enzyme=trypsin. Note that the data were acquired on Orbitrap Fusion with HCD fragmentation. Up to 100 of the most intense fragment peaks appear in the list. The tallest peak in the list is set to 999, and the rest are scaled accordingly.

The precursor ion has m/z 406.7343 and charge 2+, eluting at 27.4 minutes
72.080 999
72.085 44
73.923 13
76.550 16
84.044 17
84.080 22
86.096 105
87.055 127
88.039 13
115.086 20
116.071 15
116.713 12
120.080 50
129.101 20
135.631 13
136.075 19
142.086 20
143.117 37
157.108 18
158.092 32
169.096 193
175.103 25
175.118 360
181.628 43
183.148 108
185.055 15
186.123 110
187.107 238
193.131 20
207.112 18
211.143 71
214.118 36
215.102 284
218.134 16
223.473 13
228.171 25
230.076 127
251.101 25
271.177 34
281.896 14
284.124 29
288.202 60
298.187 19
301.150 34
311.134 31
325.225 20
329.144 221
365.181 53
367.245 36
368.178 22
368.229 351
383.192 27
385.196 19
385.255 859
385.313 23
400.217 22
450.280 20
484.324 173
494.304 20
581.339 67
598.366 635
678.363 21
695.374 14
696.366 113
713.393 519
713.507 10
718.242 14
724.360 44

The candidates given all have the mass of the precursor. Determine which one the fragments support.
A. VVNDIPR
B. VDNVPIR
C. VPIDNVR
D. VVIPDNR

Choice B, VDNVPIR. Matched b and y ions per candidate: 3 for A, 8 for B, 2 for C and 2 for D.

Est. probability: 99%
Peak annotations: immonium V (72.080); y3 (385.255); y5 (598.366); y6 (713.393); y1 (175.118); y3-NH3 (368.229); b2 (215.102); a2 (187.107); b3 (329.144); y4 (484.324); int. DN (230.076); immonium N (87.055); y6-NH3 (696.366); int. NV-CO (186.123); int. PI-CO (183.148); immonium L/I (86.096); int. PI (211.143); y5-NH3 (581.339); y2 (288.202); y3-H2O (367.245); int. NV (214.118); a3 (301.150); y2-NH3 (271.177); y1-NH3 (158.092); b3-H2O (311.134); y1-H2O (157.108); immonium D (88.039)